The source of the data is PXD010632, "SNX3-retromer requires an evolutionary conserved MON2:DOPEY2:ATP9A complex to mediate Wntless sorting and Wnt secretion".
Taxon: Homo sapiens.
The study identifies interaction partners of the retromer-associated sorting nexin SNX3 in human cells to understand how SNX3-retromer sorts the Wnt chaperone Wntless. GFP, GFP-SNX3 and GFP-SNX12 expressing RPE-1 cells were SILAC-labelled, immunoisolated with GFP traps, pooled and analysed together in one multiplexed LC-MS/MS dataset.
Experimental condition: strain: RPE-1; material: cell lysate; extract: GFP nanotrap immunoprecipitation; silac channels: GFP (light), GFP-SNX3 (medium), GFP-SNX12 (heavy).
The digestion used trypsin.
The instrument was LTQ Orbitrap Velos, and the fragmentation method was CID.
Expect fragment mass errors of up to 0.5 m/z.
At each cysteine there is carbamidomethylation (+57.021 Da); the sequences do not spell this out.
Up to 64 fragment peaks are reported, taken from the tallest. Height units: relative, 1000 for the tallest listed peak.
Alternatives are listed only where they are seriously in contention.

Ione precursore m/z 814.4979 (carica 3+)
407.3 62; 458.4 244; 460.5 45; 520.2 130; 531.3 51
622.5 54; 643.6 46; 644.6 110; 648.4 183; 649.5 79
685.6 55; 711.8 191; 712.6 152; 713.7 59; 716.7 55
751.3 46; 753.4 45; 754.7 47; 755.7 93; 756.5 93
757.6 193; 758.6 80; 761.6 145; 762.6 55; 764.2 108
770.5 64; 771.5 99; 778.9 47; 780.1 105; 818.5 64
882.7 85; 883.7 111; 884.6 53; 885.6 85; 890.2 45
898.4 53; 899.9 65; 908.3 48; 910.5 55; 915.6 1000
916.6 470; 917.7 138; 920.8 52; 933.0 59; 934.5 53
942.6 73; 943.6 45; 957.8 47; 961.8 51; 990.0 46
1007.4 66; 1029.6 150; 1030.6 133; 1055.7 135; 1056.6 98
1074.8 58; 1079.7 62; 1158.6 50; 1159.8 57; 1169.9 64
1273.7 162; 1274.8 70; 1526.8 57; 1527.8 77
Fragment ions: y3+ +IIR[Label:13C(6)] 407.3 | y4+ +L 520.2 | y5+ +Q 648.4 | y6+ +L 761.6 | y7+ +G 818.5 | y8+ +P 915.6 | y8++ 458.4 | y9+ +N 1029.6 | y10+ +E 1158.6 | y11+ +D 1273.7 | y14++ +GLI 778.9 | y16++ +IQ 899.9 | b5+ 531.3 | b6+ +L 644.6 | b7+ +I 757.6 | b8+ +Q 885.6 | b9+ +G 942.6 | b10+ +L 1055.7 | b14+ 1526.8 | b14++ 764.2 | b18++ 961.8 | b20++ +LI 1074.8 | y5+ isotope 649.5 | b7+ isotope 758.6 | y6+ isotope 762.6 | y8+ isotope 916.6 | b9+ isotope 943.6 | b10+ isotope 1056.6 | y11+ isotope 1274.8
Candidate: LAK[Label:2H(4)]DVLIQGLIDENPGLQLIIR[Label:13C(6)]
Est. probability: 99%
Mods: a SILAC label on K3 and a heavy SILAC label on R22
Chemical formula: C104[13C]6H187[2H]4N29O32
Calculated monoisotopic mass: 2440.4662 Da
Error: +2.3 ppm
Backbone bonds with an ion: 16 of 21
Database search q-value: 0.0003
From protein: DNA-dependent protein kinase catalytic subunit (PRKDC, P78527)
Position in protein: 2501-2522
Protein's organism: Homo sapiens